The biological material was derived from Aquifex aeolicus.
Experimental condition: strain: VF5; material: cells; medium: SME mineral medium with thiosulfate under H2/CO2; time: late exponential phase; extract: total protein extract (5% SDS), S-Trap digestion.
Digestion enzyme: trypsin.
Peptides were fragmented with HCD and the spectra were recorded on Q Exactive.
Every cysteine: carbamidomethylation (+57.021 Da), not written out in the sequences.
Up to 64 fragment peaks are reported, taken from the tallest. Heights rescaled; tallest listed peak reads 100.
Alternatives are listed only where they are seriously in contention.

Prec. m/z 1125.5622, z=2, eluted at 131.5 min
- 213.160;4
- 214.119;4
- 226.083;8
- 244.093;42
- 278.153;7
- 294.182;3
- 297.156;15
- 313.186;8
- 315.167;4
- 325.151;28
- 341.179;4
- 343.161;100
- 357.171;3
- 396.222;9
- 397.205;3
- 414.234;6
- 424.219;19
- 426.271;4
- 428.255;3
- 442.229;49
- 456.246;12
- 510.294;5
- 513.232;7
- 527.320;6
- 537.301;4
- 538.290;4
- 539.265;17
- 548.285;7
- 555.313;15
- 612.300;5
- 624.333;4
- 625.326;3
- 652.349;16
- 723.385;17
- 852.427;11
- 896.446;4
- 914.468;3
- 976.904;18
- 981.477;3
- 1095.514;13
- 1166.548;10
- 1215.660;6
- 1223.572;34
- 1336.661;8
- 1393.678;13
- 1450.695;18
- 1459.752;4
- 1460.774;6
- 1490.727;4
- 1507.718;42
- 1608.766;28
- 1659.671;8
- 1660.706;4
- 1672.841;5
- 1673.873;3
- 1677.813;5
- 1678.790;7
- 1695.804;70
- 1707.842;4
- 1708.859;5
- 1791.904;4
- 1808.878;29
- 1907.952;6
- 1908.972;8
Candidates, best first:
* ENVVISTGGGLGANEEALNFMK - 0.99
Modified residues: none
Molecular formula: C96H156N26O34S
Error: +4.5 ppm
Matched intensity: 80%
Backbone bonds with an ion: 18 of 21
Source protein: Shikimate kinase (aroK, O67925)
Residues: 70-91
Taxon: Aquifex aeolicus
Residues whose order the peaks leave open: E1-N2, N19-F20, M21-K22
Ions assigned:
278.15  y2
539.27  y4
652.35  y5
723.39  y6
852.43  y7
981.48  y8
1095.51  y9
1166.55  y10
1223.57  y11
1336.66  y12
1393.68  y13
1450.70  y14
1507.72  y15
1608.77  y16
1695.80  y17
1808.88  y18
1907.95  y19
244.09  b2
343.16  b3
442.23  b4
555.31  b5
226.08  b2-H2O
325.15  b3-H2O
424.22  b4-H2O
537.30  b5-H2O
538.29  b5-NH3
624.33  b6-H2O
896.45  b10-H2O
315.17  a3
414.23  a4
527.32  a5
213.16  VI internal
214.12  NV internal
313.19  NVV internal
426.27  NVVI internal
1908.97  y19 isotope